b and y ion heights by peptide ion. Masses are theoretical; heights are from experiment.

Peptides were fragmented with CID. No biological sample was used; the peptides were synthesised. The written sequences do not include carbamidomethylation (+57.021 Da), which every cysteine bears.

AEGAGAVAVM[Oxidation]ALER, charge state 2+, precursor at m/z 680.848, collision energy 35
258.108 [3%][b3]  304.162 [11%][y2]  329.146 [5%][b4]  386.167 [2%][b5]  417.246 [7%][y3]  457.204 [12%][b6]  488.283 [13%][y4]  552.298 [2%][y11(2+)]  556.273 [27%][b7]  580.808 [16%][y12(2+)]
627.310 [17%][b8]  635.318 [28%][y5]  645.330 [2%][y13(2+)]  726.378 [11%][b9]  734.387 [42%][y6]  805.424 [100%][y7]  873.413 [8%][b10]  904.492 [58%][y8]  944.451 [6%][b11]  975.529 [10%][y9]
1032.551 [25%][y10]  1057.535 [14%][b12]  1103.588 [2%][y11]  1160.609 [3%][y12]  1186.577 [7%][b13]

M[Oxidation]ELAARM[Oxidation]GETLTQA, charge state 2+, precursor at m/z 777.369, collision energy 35
277.085 [2%][b2]  319.161 [13%][y3]  390.169 [7%][b3]  432.245 [2%][y4]  461.206 [3%][b4]  532.244 [4%][b5]  533.293 [8%][y5]  561.750 [5%][b10(2+)]  582.788 [2%][y11(2+)]  618.292 [13%][b11(2+)]
639.330 [2%][y12(2+)]  662.336 [4%][y6]  668.815 [42%][b12(2+)]  688.345 [10%][b6]  703.851 [5%][y13(2+)]  719.357 [4%][y7]  732.845 [100%][b13(2+)]  835.380 [4%][b7]  866.392 [4%][y8]  892.402 [3%][b8]
1021.444 [22%][b9]  1022.494 [20%][y9]  1093.531 [6%][y10]  1122.492 [10%][b10]  1164.568 [8%][y11]  1235.576 [44%][b11]  1277.652 [2%][y12]  1336.624 [37%][b12]

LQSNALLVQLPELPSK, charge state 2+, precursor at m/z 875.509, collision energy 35
331.198 [26%][y3]  444.282 [10%][y4]  514.262 [5%][b5]  573.324 [1%][y5]  627.346 [10%][b6]  670.377 [100%][y6]  711.422 [4%][y13(2+)]  740.430 [13%][b7]  754.938 [2%][y14(2+)]  783.461 [42%][y7]
839.499 [27%][b8]  911.520 [67%][y8]  967.557 [19%][b9]  1010.588 [66%][y9]  1080.641 [50%][b10]  1123.672 [45%][y10]  1236.756 [23%][y11]  1306.737 [7%][b12]  1307.793 [8%][y12]  1419.821 [38%][b13]
1421.836 [3%][y13]  1508.868 [12%][y14]

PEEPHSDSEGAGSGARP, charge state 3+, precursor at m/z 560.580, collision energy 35
227.103 [3%][b2]  244.135 [2%][y5(2+)]  272.172 [3%][y2]  272.646 [2%][y6(2+)]  295.632 [7%][b5(2+)]  336.675 [2%][y8(2+)]  339.148 [5%][b6(2+)]  343.209 [7%][y3]  356.145 [8%][b3]  396.662 [10%][b7(2+)]
400.230 [40%][y4]  401.196 [11%][y9(2+)]  440.178 [19%][b8(2+)]  453.198 [3%][b4]  487.262 [49%][y5]  502.226 [14%][y11(2+)]  504.699 [49%][b9(2+)]  533.210 [27%][b10(2+)]  544.284 [100%][y6]  545.742 [49%][y12(2+)]
568.728 [6%][b11(2+)]  590.257 [3%][b5]  597.239 [22%][b12(2+)]  614.271 [3%][y13(2+)]  615.321 [14%][y7]  640.755 [24%][b13(2+)]  662.797 [1%][y14(2+)]  669.266 [7%][b14(2+)]  672.342 [31%][y8]  677.289 [6%][b6]
704.784 [4%][b15(2+)]  727.319 [2%][y15(2+)]  782.835 [18%][b16(2+)]  792.316 [4%][b7]  801.385 [11%][y9]  879.348 [1%][b8]  888.417 [5%][y10]  1003.444 [4%][y11]  1008.391 [8%][b9]  1065.412 [4%][b10]
1136.449 [2%][b11]  1193.471 [1%][b12]